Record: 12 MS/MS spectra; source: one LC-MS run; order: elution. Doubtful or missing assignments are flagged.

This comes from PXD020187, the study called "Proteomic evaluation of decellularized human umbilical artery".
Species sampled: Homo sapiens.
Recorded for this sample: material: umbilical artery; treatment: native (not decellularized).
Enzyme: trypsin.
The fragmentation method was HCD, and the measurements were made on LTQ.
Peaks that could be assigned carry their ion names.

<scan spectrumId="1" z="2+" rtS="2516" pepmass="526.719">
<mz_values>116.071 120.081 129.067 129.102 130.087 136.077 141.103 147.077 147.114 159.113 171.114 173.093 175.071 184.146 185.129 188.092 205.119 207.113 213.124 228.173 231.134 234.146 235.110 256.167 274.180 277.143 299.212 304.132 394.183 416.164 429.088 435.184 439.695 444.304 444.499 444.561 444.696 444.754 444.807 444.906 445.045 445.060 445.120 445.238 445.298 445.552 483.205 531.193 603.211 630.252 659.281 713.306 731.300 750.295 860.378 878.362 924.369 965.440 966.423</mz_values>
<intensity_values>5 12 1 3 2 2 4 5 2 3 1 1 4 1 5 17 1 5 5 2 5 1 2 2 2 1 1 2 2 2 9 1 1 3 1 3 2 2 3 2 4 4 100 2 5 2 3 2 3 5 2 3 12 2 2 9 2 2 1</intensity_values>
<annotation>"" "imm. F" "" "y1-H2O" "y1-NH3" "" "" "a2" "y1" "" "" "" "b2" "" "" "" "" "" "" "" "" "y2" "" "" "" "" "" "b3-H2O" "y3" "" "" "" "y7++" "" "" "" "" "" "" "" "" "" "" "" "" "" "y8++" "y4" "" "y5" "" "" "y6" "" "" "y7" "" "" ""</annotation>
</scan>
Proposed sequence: SSFTVDC[Carbamidomethyl]SK, carrying a sodium ion in place of a proton (+21.982 Da) at an undetermined site
P(correct): 90%
Alternatives: -

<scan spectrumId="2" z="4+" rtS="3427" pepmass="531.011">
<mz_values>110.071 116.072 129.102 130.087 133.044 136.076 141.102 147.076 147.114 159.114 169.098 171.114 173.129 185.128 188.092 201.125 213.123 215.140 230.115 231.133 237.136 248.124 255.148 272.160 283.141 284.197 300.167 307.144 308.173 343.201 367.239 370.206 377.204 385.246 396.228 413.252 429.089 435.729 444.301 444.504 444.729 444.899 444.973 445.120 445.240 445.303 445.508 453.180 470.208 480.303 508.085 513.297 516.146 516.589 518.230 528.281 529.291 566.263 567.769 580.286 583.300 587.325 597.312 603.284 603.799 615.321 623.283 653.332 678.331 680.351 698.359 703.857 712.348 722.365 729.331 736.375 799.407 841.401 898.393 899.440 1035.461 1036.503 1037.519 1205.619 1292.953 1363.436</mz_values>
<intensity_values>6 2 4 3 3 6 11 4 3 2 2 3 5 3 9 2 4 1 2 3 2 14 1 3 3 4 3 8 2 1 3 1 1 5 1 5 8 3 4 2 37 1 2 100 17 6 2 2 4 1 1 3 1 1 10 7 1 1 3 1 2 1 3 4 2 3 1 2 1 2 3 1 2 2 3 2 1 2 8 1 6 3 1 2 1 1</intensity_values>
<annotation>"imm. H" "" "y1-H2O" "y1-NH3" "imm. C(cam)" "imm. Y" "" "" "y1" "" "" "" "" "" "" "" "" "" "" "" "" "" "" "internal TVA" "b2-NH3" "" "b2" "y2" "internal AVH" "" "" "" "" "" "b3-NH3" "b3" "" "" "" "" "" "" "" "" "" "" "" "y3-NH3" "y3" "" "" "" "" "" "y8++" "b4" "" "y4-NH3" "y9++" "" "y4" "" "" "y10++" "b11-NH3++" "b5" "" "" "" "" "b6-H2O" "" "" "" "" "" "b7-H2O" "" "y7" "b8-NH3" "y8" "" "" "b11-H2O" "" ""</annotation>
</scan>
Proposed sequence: [Carbamidomethyl]-KNLDSTTVAVHGEEIYC[Carbamidomethyl]K
P(correct): 55%
Alternatives: K[Carbamidomethyl]NLDSTTVAVHGEEIYC[Carbamidomethyl]K (confidence 20%)
The peaks do not settle the modification site.

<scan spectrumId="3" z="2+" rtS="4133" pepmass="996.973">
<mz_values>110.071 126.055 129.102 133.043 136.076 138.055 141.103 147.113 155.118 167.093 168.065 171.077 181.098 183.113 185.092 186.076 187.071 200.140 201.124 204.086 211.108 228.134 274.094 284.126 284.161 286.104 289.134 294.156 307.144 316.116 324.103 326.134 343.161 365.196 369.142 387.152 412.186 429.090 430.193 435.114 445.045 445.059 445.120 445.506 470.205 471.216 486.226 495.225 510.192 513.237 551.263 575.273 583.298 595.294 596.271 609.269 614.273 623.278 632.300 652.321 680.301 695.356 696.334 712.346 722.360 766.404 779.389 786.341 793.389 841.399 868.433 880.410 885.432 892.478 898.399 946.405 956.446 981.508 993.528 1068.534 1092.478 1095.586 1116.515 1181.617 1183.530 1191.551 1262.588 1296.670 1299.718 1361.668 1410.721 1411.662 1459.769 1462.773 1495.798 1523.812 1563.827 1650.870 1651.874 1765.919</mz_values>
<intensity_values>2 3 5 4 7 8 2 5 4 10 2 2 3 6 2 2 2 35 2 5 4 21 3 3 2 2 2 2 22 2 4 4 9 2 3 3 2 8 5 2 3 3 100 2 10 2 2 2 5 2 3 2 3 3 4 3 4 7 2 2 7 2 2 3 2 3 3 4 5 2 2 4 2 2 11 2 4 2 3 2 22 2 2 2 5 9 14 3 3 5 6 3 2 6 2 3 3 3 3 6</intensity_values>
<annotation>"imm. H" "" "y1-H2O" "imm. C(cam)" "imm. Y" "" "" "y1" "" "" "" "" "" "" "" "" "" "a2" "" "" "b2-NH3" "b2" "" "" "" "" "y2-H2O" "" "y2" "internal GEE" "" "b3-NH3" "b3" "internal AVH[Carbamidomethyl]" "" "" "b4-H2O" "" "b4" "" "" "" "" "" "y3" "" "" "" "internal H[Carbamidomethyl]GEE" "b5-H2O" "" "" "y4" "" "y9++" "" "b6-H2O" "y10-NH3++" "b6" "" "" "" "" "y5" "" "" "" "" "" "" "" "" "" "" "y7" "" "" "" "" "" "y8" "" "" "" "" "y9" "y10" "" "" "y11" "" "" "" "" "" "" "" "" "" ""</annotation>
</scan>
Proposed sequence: NLDSTTVAVH[Carbamidomethyl]GEEIYC[Carbamidomethyl]K
P(correct): 70%
Alternatives: -

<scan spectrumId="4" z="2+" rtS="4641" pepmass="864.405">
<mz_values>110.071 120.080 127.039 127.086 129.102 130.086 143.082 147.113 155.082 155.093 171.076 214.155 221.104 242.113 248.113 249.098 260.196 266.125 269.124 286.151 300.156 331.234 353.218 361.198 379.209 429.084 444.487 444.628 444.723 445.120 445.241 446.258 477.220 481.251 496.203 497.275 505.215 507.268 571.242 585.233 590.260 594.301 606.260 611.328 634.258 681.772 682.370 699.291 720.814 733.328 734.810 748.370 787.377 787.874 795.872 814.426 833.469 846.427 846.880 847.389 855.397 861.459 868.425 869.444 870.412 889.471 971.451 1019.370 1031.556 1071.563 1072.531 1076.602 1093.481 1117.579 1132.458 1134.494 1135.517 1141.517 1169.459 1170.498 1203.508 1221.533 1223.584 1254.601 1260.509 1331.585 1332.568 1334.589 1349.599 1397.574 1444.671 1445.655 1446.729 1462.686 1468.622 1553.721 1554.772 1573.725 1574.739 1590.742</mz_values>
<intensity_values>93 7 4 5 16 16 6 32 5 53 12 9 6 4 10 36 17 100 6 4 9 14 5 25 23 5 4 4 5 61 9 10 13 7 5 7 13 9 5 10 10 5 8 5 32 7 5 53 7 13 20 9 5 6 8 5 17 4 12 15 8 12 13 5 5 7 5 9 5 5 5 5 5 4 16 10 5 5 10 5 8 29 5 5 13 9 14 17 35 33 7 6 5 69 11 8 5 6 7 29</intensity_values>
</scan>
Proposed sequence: no peptide assigned

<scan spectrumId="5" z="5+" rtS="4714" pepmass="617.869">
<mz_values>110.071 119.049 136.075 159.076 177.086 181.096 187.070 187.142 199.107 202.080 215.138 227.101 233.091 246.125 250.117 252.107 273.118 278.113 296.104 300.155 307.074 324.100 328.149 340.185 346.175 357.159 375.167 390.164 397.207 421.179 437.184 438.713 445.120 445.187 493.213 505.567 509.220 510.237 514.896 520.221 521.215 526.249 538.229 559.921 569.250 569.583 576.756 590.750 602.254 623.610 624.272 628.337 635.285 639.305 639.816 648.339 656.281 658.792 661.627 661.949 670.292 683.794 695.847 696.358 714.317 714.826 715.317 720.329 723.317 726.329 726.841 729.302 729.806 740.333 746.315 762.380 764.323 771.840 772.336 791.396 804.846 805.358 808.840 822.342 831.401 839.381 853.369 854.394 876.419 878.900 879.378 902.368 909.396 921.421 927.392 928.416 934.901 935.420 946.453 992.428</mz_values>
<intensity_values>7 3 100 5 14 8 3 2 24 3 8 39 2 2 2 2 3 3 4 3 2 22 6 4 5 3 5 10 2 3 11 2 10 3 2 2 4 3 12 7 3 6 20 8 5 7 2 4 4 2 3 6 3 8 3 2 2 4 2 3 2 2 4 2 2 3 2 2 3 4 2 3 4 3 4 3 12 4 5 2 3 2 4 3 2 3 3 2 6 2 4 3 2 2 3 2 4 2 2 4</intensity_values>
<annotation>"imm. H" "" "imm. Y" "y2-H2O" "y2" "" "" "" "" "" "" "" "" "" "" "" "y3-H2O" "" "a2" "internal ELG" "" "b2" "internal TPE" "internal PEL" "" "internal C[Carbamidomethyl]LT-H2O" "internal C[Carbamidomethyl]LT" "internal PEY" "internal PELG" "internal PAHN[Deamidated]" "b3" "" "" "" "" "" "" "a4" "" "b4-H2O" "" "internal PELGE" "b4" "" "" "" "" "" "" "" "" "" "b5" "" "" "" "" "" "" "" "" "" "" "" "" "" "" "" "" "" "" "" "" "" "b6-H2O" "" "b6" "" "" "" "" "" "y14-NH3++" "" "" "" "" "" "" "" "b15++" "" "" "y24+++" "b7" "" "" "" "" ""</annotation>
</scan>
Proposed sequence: YC[Carbamidomethyl]LTPEYPELGEPAHN[Deamidated]HHAHNYYNSA
P(correct): 30%
Alternatives: YC[Carbamidomethyl]LTPEYPELGEPAHNHHAHN[Deamidated]YYNSA (confidence 30%); YC[Carbamidomethyl]LTPEYPELGEPAHNHHAHNYYN[Deamidated]SA (confidence 20%)
The peaks do not settle the modification site.

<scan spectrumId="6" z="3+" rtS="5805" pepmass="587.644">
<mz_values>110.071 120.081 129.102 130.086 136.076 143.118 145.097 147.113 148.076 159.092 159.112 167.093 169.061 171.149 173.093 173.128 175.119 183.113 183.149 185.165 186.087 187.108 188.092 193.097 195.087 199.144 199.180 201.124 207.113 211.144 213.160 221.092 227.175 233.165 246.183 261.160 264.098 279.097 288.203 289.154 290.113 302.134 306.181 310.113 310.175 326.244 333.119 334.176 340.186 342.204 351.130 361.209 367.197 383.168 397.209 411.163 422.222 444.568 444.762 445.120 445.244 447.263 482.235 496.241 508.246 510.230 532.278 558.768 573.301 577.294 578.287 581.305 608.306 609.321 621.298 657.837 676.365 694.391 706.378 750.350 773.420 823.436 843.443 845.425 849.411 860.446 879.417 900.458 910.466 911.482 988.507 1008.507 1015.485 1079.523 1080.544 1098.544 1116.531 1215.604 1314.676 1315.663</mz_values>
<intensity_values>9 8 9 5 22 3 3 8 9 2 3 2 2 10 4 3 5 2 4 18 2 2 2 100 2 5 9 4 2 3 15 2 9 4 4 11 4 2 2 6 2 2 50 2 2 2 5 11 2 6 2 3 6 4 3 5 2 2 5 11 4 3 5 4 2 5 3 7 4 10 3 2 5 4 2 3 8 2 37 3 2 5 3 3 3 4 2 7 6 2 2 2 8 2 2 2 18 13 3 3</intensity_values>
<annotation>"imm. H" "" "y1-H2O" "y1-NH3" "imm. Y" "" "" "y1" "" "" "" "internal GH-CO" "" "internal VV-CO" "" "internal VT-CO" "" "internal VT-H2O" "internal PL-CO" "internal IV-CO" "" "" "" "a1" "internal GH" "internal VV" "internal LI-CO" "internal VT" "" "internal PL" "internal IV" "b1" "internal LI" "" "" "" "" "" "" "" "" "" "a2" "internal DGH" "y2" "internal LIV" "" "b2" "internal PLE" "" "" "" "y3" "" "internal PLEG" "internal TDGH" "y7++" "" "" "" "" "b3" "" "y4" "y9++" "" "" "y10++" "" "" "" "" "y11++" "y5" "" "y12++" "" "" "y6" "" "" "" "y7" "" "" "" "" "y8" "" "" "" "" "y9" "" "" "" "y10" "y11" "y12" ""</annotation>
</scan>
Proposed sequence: [Carbamidomethyl]-YLIVVTDGHPLEGYK
P(correct): 85%
Alternatives: -
Mods: carbamidomethylation on the N-terminus | Chemical formula: C82H125N19O24 | Monoisotopic mass: 1759.9145 Da | Share of listed intensity explained: 68%

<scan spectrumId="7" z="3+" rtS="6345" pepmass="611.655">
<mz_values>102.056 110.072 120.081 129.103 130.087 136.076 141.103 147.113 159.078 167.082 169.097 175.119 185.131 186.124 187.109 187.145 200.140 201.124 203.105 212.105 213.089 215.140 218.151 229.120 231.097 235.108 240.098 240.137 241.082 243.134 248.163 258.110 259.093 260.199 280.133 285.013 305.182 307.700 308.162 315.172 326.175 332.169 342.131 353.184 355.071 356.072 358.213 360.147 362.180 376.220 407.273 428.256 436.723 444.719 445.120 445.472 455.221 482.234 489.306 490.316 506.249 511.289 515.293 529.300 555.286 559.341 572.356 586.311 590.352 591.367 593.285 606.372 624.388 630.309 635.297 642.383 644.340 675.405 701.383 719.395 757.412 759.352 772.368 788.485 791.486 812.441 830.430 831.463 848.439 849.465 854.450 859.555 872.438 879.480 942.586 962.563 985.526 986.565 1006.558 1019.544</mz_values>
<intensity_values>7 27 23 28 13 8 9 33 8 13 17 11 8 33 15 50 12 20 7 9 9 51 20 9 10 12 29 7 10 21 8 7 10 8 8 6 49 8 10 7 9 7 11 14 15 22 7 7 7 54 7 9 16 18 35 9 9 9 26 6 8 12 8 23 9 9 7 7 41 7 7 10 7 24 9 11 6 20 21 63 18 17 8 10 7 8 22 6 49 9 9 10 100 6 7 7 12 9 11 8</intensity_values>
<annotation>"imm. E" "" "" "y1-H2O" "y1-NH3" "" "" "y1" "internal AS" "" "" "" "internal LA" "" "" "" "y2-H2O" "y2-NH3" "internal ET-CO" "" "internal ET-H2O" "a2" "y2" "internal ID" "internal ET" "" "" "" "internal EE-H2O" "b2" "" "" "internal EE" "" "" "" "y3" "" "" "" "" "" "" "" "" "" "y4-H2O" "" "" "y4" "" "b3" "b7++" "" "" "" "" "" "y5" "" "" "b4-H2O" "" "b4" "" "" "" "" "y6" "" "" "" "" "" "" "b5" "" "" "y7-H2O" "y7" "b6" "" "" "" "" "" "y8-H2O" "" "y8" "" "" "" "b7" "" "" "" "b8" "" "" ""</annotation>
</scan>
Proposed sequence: LEK[Carbamidomethyl]TIDDLEETLASAK
P(correct): 70%
Alternatives: [Carbamidomethyl]-LEKTIDDLEETLASAK (confidence 5%)
The peaks do not settle the modification site.

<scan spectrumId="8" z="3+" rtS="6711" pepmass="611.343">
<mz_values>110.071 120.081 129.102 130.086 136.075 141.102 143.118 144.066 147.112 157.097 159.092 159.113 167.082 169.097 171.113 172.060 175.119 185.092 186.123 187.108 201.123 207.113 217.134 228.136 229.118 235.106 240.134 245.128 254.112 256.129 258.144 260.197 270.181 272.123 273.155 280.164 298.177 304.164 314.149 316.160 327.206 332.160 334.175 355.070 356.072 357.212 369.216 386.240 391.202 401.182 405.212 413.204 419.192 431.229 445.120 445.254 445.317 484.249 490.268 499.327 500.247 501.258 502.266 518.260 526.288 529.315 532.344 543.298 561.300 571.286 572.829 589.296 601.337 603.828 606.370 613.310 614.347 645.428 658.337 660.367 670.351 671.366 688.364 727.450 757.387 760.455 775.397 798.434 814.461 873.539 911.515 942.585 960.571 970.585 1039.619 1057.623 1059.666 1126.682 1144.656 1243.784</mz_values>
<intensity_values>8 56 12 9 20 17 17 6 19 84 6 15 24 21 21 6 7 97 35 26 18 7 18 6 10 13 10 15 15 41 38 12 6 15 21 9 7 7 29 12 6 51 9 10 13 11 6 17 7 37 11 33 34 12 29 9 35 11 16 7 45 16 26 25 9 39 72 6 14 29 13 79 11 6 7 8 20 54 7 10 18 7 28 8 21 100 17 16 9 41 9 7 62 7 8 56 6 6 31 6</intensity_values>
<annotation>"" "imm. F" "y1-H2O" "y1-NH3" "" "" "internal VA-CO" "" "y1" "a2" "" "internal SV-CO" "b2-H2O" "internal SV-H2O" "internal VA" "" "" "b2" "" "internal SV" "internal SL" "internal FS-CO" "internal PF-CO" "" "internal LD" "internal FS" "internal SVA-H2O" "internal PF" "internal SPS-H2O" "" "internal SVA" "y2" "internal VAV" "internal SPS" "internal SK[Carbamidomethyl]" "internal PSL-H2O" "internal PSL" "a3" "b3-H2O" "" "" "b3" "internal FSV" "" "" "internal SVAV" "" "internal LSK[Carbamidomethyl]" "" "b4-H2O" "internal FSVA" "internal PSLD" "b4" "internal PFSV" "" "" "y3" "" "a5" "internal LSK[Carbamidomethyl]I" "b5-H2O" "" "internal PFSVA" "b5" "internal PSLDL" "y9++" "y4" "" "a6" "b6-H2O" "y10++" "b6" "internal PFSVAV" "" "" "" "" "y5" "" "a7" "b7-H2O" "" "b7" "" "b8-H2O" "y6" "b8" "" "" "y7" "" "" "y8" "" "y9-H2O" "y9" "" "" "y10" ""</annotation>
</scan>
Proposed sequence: SPFSVAVSPSLDLSK[Carbamidomethyl]IK
P(correct): 55%
Alternatives: PSFSVAVSPSLDLSK[Carbamidomethyl]IK (confidence 20%)
These differ by one swap of neighbours.

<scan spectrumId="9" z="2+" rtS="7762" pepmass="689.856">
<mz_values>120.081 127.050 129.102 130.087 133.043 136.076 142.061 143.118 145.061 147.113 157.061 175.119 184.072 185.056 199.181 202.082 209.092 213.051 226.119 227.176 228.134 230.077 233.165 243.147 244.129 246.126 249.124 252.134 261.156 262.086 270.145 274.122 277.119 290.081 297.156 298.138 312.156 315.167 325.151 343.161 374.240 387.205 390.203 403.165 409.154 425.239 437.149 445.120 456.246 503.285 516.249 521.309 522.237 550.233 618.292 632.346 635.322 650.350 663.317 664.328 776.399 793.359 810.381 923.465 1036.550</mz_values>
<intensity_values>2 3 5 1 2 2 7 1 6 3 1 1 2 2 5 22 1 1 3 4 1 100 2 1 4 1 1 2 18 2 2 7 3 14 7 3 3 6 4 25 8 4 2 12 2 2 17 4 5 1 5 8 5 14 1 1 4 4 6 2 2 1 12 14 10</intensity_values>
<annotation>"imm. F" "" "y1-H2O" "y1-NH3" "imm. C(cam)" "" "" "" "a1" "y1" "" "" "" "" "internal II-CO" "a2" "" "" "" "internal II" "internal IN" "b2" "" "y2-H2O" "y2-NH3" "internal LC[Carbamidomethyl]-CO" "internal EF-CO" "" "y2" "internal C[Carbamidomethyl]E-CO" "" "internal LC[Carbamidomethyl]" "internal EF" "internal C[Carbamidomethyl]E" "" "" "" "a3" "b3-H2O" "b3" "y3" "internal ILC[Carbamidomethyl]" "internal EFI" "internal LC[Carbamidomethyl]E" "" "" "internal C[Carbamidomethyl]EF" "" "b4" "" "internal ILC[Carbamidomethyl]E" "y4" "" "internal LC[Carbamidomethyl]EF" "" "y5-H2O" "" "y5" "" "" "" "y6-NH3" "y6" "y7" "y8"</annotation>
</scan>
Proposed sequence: [Carbamidomethyl]-DGIILC[Carbamidomethyl]EFINK
P(correct): 70%
Alternatives: -

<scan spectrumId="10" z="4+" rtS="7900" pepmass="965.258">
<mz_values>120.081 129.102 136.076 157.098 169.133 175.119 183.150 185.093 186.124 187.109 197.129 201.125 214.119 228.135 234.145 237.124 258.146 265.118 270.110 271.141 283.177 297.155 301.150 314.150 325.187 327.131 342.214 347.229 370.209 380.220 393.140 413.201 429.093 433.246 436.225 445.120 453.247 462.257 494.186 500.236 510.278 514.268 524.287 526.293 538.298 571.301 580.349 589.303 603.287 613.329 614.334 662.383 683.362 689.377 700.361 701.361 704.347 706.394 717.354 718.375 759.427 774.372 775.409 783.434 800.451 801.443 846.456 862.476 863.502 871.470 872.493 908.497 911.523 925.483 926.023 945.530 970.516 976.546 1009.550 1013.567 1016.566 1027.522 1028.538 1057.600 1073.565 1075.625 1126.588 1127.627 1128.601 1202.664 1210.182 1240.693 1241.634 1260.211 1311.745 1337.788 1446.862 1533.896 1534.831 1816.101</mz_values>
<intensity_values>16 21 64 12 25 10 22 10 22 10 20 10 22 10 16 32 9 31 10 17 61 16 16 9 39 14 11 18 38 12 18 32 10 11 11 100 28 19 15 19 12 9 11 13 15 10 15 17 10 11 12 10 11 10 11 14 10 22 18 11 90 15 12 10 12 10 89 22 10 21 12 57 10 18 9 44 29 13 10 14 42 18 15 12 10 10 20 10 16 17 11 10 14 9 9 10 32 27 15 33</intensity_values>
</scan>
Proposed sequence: no reliable match

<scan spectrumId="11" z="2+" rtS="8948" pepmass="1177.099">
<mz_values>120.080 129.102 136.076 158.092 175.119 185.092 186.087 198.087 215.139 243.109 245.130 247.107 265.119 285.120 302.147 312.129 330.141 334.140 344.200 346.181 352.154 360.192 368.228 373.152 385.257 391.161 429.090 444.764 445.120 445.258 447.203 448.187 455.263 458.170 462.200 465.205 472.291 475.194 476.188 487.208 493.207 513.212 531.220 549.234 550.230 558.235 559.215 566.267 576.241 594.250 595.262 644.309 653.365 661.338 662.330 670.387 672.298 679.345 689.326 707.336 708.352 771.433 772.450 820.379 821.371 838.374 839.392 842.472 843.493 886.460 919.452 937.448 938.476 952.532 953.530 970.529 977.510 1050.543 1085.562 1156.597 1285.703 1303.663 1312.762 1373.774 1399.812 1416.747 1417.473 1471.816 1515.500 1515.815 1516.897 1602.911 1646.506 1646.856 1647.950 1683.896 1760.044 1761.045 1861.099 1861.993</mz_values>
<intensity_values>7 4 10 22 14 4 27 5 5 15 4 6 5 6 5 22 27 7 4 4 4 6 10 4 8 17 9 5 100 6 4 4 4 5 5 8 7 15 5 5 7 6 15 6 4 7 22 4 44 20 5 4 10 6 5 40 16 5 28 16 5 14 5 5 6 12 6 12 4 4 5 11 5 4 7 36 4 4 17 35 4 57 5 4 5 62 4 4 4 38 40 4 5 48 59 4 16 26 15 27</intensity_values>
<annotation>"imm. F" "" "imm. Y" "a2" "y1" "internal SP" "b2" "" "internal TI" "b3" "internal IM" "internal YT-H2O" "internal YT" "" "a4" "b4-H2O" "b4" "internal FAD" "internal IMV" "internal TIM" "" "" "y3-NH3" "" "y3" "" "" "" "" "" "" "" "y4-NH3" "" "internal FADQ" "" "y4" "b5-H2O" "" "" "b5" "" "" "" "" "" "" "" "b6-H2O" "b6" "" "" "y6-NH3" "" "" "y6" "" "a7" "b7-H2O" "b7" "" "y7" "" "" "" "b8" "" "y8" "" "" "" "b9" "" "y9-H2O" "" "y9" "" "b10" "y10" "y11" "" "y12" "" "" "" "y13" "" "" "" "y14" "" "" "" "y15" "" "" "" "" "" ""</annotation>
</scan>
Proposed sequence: [Carbamidomethyl]-GAGSYTIMVLFADQATPTSPIR
P(correct): 75%
Alternatives: -

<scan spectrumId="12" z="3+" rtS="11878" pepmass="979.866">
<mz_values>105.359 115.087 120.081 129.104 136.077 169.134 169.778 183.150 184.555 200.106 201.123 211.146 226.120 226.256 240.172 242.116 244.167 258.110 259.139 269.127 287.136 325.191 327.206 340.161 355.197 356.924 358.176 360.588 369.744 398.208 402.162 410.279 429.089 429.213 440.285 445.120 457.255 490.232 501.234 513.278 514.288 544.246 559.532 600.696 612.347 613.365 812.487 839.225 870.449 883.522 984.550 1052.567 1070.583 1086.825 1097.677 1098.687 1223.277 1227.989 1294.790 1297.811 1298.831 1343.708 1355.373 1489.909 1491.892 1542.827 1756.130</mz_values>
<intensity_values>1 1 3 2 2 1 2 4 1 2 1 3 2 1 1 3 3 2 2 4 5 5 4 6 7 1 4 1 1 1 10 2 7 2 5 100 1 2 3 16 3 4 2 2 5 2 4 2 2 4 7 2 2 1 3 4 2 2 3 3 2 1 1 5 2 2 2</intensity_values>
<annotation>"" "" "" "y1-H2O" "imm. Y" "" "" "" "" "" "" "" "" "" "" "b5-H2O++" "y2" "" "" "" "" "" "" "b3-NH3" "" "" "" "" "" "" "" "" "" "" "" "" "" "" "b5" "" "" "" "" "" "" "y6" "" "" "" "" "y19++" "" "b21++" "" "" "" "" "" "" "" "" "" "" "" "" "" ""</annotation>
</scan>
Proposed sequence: AREGSLPGNSTISIRAPVYLGSPPSGKPK selected as M+1
P(correct): 35%
Alternatives: AREGSLPGN[Deamidated]STISIRAPVYLGSPPSGKPK (confidence 25%)
The 1 Da shift has two readings: isotope or deamidation.